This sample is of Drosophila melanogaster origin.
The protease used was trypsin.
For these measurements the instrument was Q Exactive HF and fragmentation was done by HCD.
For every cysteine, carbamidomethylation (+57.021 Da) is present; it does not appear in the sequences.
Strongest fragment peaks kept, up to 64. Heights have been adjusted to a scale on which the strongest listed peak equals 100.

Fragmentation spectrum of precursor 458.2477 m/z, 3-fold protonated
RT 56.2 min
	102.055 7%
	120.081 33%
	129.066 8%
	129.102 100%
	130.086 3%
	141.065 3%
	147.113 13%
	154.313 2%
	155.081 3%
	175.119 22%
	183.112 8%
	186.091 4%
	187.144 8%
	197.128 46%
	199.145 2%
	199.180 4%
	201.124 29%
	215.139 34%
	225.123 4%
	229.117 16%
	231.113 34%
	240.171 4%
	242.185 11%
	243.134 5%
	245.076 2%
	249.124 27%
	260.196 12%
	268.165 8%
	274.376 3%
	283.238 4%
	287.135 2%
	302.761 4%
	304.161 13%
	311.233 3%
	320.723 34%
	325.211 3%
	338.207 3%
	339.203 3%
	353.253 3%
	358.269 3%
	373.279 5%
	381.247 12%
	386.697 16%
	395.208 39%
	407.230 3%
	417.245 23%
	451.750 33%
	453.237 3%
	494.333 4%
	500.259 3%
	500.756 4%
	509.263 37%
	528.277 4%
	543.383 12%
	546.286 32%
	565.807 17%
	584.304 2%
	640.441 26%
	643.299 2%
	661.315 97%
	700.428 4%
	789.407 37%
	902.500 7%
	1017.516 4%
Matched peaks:
a1	102.055
y1	175.119
LD-CO internal	201.124
a2	215.139
b2-H2O	225.123
LD internal	229.117
LK internal	242.185
b2	243.134
DE internal	245.076
y2-NH3	287.135
y2	304.161
b3-H2O	338.207
y6-NH3^2	386.697
y6^2	395.208
y3	417.245
y7^2	451.750
b4-H2O	453.237
y8-H2O^2	500.259
y8^2	509.263
y4-H2O	528.277
y4	546.286
y9^2	565.807
y5-H2O	643.299
y5	661.315
y6	789.407
y7	902.500
y8	1017.516
Best hit: ELLDLKDELER, 99%
PTMs: none | Formula: C59H101N15O22 | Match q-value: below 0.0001